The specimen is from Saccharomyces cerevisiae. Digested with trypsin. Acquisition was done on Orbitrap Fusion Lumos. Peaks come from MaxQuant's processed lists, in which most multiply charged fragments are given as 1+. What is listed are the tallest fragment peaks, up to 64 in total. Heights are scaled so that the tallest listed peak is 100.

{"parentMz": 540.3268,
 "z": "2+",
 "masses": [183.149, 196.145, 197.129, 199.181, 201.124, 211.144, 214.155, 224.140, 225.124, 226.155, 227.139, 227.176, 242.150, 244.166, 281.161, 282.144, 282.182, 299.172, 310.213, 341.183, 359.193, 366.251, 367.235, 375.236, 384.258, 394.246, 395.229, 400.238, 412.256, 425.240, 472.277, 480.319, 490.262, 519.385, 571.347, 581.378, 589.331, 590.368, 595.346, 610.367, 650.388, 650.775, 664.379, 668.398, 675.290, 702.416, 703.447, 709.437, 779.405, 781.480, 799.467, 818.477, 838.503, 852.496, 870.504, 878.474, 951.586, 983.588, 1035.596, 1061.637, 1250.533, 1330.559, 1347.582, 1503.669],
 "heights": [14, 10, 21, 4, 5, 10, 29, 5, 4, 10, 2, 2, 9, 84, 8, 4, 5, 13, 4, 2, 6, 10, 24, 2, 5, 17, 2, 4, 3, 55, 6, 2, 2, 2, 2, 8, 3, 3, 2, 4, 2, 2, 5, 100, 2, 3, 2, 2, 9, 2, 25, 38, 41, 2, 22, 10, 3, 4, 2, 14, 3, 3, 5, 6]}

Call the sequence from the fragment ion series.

The precursor sits at m/z 540.3268 with charge 2+, so the neutral mass is 1078.639 Da.

y series | from C-terminus | start H2O + H+ (19.018):
y2 244.166: +225.148 = a gap (could be K + P, in either order)
y3 359.193: +115.027 = D
y4 472.277: +113.084 = L/I
y5 571.347: +99.070 = V
y6 668.398: +97.051 = P
y7 781.480: +113.082 = L/I
y8 838.503: +57.023 = G
y9 951.586: +113.083 = L/I
Step from the final y ion to the whole peptide (MH+): 128.06 = Q

b ions in order from the N-terminus, measured from a proton (1.007):
b2 242.150: +241.143 = a gap (could be L/I + Q, in either order)
b3 299.172: +57.022 = G
b4 412.256: +113.084 = L/I

Sequence with mass gaps: QLGLPVLD<gap 225.148>. Mass does not tell L from I, so L stands for either.

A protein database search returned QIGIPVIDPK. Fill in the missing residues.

Gap 225.148 -> PK (225.148)
The peptide's calculated mass is 1078.639 Da.

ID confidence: 99%
What each peak is: internal-IP-CO 183.149, internal-PV 197.129, internal-IP 211.144, a2 214.155, b2-H2O 224.140, b2-NH3 225.124, y2-H2O 226.155, y2-NH3 227.139, b2 242.150, y2 244.166, b3-H2O 281.161, b3-NH3 282.144, b3 299.172, internal-IPV 310.213, y3-H2O 341.183, y3 359.193, internal-GIPV 367.235, a4 384.258, b4-H2O 394.246, b4-NH3 395.229, b4 412.256, internal-PVID 425.240, y4 472.277, y5 571.347, b6-H2O 590.368, y6-H2O 650.388, y6 668.398, b7-H2O 703.447, y7 781.480, b8-H2O 818.477, y8 838.503, y9 951.586